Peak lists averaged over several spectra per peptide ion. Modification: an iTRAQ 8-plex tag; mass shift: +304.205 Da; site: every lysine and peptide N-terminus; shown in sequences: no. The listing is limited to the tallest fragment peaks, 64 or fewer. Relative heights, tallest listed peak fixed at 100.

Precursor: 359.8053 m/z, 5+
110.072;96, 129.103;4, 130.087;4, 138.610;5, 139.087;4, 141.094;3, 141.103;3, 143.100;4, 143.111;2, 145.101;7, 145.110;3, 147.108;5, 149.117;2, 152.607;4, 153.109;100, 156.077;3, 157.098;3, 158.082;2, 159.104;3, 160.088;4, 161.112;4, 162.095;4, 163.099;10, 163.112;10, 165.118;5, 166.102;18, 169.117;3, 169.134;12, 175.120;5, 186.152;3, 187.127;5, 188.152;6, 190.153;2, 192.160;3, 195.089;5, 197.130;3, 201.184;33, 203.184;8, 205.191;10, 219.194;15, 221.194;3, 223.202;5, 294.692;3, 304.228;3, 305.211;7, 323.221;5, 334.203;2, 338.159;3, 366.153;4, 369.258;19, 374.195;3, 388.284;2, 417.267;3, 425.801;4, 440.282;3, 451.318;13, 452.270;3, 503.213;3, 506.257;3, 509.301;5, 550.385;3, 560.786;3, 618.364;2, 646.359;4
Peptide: FGHHGGNHPVK
Match confidence: 99%
Modified residues: only the fixed ones
Molecular formula: C67[13C]14H123N25[15N]2O19
Calculated monoisotopic mass: 1793.9899 Da
Bond coverage: 5 of 10
Source protein: Carbamoyl phosphate synthase small chain (carA, P0A6F1)
Protein's organism: Escherichia coli
Residues whose order the peaks leave open: F1-G2, H4-N7, H8-P9
Peak labels: 110.07: immonium H, 451.32: y1, 305.21: whole tag, 509.30: b2, 646.36: b3, 366.15: int. HGGN, 506.26: b7++, 550.39: y2, 618.36: a3

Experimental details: Sample from Escherichia coli. Dissociation method: HCD.